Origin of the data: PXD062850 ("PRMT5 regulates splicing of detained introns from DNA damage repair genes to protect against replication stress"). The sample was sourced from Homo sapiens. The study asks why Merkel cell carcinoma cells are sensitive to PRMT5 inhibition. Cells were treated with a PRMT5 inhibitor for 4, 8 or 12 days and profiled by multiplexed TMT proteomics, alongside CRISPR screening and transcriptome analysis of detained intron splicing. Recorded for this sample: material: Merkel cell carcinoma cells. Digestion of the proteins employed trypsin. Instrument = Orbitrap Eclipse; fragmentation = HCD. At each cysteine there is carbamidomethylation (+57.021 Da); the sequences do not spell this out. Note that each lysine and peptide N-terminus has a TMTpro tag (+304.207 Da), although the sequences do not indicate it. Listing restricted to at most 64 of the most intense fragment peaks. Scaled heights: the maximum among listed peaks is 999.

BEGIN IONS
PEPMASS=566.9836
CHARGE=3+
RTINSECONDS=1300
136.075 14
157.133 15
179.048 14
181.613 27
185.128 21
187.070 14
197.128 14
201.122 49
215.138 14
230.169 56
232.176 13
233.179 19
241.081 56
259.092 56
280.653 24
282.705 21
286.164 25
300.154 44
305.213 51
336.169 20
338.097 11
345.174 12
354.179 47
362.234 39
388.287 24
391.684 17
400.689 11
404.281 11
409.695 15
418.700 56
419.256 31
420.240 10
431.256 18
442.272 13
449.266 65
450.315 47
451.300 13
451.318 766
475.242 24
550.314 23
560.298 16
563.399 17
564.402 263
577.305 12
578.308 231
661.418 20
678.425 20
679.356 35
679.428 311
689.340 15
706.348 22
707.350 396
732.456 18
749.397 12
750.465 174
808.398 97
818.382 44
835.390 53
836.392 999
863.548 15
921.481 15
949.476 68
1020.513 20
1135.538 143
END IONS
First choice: GSEEELADIK
Conf.: 99%
Formula: C61[13C]14H125N13[15N]4O26 | Calculated mass: 1697.9333 Da | Precursor mass error: -2.5 ppm | Backbone bonds with an ion: 9 of 9 | Protein: DnaJ homolog subfamily C member 9 (DNAJC9, Q8WXX5) | Species: Homo sapiens | Precursor neutral mass: 1697.929 Da
Fragment ions: 451.32 -> y1 | 564.40 -> y2 | 282.71 -> y2 2+ | 679.43 -> y3 | 750.47 -> y4 | 863.55 -> y5 | 362.23 -> b1 | 449.27 -> b2 | 578.31 -> b3 | 707.35 -> b4 | 836.39 -> b5 | 949.48 -> b6 | 1020.51 -> b7 | 1135.54 -> b8 | 661.42 -> y3-H2O | 732.46 -> y4-H2O | 431.26 -> b2-H2O | 560.30 -> b3-H2O | 689.34 -> b4-H2O | 818.38 -> b5-H2O | 550.31 -> a3 | 679.36 -> a4 | 808.40 -> a5 | 921.48 -> a6 | 157.13 -> internal-LA-CO | 185.13 -> internal-LA | 187.07 -> internal-AD | 241.08 -> internal-EE-H2O | 259.09 -> internal-EE | 300.15 -> internal-LAD | 305.21 -> tag ion